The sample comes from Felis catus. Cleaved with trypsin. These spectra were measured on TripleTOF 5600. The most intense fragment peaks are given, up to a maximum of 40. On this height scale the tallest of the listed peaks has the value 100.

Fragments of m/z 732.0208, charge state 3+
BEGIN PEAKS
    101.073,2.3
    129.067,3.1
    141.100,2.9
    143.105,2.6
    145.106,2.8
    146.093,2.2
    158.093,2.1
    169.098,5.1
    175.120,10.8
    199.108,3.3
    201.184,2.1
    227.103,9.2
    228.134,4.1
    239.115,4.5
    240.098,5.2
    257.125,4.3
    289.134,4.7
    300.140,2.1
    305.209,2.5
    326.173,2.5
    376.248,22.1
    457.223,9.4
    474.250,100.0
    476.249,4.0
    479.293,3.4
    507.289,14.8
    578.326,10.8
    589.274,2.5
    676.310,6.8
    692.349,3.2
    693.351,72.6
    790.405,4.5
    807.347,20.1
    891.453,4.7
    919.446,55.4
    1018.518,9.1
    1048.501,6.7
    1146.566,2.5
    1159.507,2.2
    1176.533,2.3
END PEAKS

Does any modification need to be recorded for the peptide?
Yes, as follows: an iTRAQ 8-plex tag on the N-terminus.

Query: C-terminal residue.
That is arginine (R).

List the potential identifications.
- (+304.21)-AMADPEVQQIMSDPAMR, probability 99%

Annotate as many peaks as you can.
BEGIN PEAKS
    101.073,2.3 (unknown)
    129.067,3.1 (unknown)
    141.100,2.9 (unknown)
    143.105,2.6 (unknown)
    145.106,2.8 (unknown)
    146.093,2.2 (unknown)
    158.093,2.1 (y1-NH3+)
    169.098,5.1 (internal-PA)
    175.120,10.8 (y1+)
    199.108,3.3 (internal-PE-CO)
    201.184,2.1 (unknown)
    227.103,9.2 (internal-PE)
    228.134,4.1 (internal-VQ)
    239.115,4.5 (unknown)
    240.098,5.2 (unknown)
    257.125,4.3 (internal-QQ)
    289.134,4.7 (y2-NH3+)
    300.140,2.1 (internal-PAM)
    305.209,2.5 (intact tag)
    326.173,2.5 (internal-PEV)
    376.248,22.1 (b1+)
    457.223,9.4 (y4-NH3+)
    474.250,100.0 (y4+)
    476.249,4.0 (unknown)
    479.293,3.4 (a2+)
    507.289,14.8 (b2+)
    578.326,10.8 (b3+)
    589.274,2.5 (y5+)
    676.310,6.8 (y6+)
    692.349,3.2 (unknown)
    693.351,72.6 (b4+)
    790.405,4.5 (b5+)
    807.347,20.1 (y7+)
    891.453,4.7 (a6+)
    919.446,55.4 (b6+)
    1018.518,9.1 (b7+)
    1048.501,6.7 (y9+)
    1146.566,2.5 (b8+)
    1159.507,2.2 (y10-NH3+)
    1176.533,2.3 (y10+)
END PEAKS

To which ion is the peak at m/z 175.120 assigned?
For m/z 175.120, the assignment is y1+: the last residue (R), charge 1+.

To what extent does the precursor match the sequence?
Theoretical m/z 732.0251; mass error -5.9 ppm.

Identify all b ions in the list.
b1, b2, b3, b4, b5, b6, b7 and b8.